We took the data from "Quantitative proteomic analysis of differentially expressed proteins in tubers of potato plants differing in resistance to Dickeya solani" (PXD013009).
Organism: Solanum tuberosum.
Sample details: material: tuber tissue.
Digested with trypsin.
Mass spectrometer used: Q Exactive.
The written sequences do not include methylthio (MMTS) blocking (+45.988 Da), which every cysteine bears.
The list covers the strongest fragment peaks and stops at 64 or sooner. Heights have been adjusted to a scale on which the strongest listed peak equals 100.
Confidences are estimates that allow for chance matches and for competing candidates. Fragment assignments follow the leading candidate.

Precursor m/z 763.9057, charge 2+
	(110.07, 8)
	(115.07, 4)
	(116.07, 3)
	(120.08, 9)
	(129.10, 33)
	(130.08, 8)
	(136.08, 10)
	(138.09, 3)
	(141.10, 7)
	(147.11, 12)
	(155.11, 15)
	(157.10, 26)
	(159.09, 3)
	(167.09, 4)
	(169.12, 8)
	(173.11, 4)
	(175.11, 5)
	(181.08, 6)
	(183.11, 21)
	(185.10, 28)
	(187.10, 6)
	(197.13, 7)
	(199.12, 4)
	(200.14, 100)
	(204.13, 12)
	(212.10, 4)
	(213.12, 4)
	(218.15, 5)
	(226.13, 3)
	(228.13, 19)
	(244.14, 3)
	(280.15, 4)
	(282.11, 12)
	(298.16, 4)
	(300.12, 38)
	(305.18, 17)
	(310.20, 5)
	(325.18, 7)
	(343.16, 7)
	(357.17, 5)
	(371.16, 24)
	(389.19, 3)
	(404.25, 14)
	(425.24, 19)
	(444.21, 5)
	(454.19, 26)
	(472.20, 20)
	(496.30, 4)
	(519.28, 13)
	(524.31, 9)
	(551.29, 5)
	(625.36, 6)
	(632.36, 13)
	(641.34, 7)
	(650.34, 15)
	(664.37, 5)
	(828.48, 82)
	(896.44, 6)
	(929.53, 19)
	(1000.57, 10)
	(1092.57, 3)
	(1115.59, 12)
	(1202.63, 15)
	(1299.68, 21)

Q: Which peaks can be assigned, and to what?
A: 129.10 is y1-H2O+, 147.11 is y1+, 197.13 is int. PV, 200.14 is a2+, 204.13 is y2+, 228.13 is b2+, 282.11 is int. PSD-H2O, 300.12 is int. PSD, 305.18 is y3+, 371.16 is int. PSDA, 404.25 is y4+, 425.24 is int. PVLD, 472.20 is int. PSDAT, 519.28 is y5+, 524.31 is int. PVLDV, 625.36 is int. PVLDVT, 632.36 is y6+, 641.34 is y13-H2O++, 650.34 is y13++, 828.48 is y8+, 929.53 is y9+, 1000.57 is y10+, 1115.59 is y11+, 1202.63 is y12+, 1299.68 is y13+

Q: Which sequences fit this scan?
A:
1. NLPSDATPVLDVTGK (0.99)

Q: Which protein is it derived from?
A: Serine protease inhibitor 1 (P58514), residues 28 to 42 (shared; other genes: 15).